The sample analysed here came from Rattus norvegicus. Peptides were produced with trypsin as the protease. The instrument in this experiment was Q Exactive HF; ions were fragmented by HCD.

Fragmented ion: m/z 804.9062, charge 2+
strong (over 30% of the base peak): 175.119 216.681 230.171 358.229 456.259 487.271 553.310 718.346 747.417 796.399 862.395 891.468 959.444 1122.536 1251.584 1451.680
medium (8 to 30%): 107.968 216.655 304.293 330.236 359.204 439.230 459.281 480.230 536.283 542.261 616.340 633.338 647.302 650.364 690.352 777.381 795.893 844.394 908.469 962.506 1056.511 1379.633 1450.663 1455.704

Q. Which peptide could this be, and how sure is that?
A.
- [TMT6plex]-QEC[Carbamidomethyl]ASGPPPPPSR (confidence 99%)

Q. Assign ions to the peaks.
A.
y1	175.119
y3	359.204
y4	456.259
y5	553.310
y6	650.364
y7	747.417
y9	891.468
y10	962.506
y11	1122.536
y12	1251.584
b1	358.229
b2	487.271
b3	647.302
b4	718.346
b6	862.395
b7	959.444
b8	1056.511
y4-NH3	439.230
y5-NH3	536.283
y6-NH3	633.338
a1	330.236
a2	459.281
p-H2O++	795.893
p-NH3++	796.399
cleaved tag	230.171

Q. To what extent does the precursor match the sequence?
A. That is an error of +3.1 ppm, since the calculated m/z is 804.9037.

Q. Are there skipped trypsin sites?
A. No site was missed.

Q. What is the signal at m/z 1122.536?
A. For m/z 1122.536, the assignment is y11: the last 11 residues (CASGPPPPPSR), charge 1+.